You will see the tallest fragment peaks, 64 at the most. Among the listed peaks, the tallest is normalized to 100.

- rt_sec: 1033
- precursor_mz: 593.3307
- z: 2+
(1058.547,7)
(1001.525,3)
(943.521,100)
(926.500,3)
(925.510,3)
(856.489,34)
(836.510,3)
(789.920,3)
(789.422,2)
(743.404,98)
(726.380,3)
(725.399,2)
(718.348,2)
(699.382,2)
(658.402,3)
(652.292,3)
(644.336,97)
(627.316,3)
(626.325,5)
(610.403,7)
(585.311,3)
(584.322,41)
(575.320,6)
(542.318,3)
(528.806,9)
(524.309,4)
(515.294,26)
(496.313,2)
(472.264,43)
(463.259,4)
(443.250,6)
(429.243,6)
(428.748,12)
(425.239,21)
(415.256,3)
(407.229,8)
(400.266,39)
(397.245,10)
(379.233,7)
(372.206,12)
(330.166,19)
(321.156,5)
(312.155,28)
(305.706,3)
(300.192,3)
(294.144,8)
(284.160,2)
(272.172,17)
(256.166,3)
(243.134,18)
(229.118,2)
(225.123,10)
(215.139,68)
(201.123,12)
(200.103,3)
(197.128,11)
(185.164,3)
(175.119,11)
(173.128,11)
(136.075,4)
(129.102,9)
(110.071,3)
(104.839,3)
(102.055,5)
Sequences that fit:
1. ELSLVEDKPR [firm]
PTMs: none
Calculated monoisotopic mass: 1184.6401 Da
Intensity explained: 85%
Bonds covered: 9 of 9
Protein match: HlyD family efflux transporter periplasmic adaptor subunit (Amuc_0359, B2UMZ2)
Species: Akkermansia muciniphila
Ions assigned:
ion	m/z
a1	102.06
internal LS-28	173.13
y1	175.12
internal LS	201.12
a2	215.14
b2-18	225.12
internal VE	229.12
b2	243.13
y2	272.17
internal SLV	300.19
b3-18	312.16
b3	330.17
y6^2	372.21
y3	400.27
a4	415.26
b4-18	425.24
y7^2	428.75
b4	443.25
y8-18^2	463.26
y8^2	472.26
y4	515.29
b5-18	524.31
y9^2	528.81
b5	542.32
parent-18^2	584.32
y5-18	626.33
y5	644.34
y6-18	725.40
y6-17	726.38
y6	743.40
y7	856.49
y8-18	925.51
y8-17	926.50
y8	943.52

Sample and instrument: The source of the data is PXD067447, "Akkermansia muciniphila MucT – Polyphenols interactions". Origin (species): Akkermansia muciniphila ATCC BAA-835. Experimental condition: strain: MucT (ATCC BAA-835); material: cells; medium: basal medium; treatment: vehicle control; time: 12 h. The protease used was trypsin. Instrument: Orbitrap Exploris 480; fragmentation: HCD.